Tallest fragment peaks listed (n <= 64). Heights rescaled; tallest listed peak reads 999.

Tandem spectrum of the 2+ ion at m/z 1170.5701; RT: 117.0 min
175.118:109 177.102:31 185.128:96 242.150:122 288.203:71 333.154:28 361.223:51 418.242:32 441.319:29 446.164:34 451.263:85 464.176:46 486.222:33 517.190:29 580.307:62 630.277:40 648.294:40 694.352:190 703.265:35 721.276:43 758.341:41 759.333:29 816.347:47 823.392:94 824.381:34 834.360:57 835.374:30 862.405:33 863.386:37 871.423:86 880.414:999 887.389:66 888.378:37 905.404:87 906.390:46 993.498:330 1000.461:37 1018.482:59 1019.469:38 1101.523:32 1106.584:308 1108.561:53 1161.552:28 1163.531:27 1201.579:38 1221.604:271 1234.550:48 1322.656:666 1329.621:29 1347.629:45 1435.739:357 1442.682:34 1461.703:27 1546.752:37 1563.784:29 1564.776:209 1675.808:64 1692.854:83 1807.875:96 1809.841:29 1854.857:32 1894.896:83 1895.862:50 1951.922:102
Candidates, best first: {"ALGFGSDQEITDLIGENEYLR": 0.99}
Error: -1.1 ppm | Explained intensity: 82% | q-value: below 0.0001 | From protein: DNA-directed RNA polymerase subunit beta (rpoB, A0ABM5M3Q1) | Protein's organism: Bacillus atrophaeus | Precursor neutral mass: 2339.126 Da | Order not shown by the fragments: A1-L2
Fragment annotation: 175.12: y1 | 185.13: b2 | 242.15: b3 | 288.20: y2 | 451.26: y3 | 580.31: y4 | 648.29: b7 | 694.35: y5 | 758.34: b8-H2O | 759.33: b8-NH3 | 823.39: y6 | 862.41: y7-H2O | 863.39: y7-NH3 | 880.41: y7 | 887.39: b9-H2O | 888.38: b9-NH3 | 905.40: b9 | 993.50: y8 | 1000.46: b10-H2O | 1018.48: b10 | 1101.52: b11-H2O | 1106.58: y9 | 1161.55: precursor-H2O(2+) | 1221.60: y10 | 1234.55: b12 | 1322.66: y11 | 1329.62: b13-H2O | 1347.63: b13 | 1435.74: y12 | 1564.78: y13 | 1675.81: y14-NH3 | 1692.85: y14 | 1807.88: y15 | 1894.90: y16 | 1951.92: y17

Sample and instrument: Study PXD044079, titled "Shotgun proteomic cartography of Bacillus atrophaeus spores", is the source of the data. Material from Bacillus atrophaeus ATCC 9372 was analysed. Experimental condition: strain: ATCC 9372; material: spores; extract: SDS-PAGE single band, trypsin digest. The digestion used trypsin. MS/MS acquired on Q Exactive HF.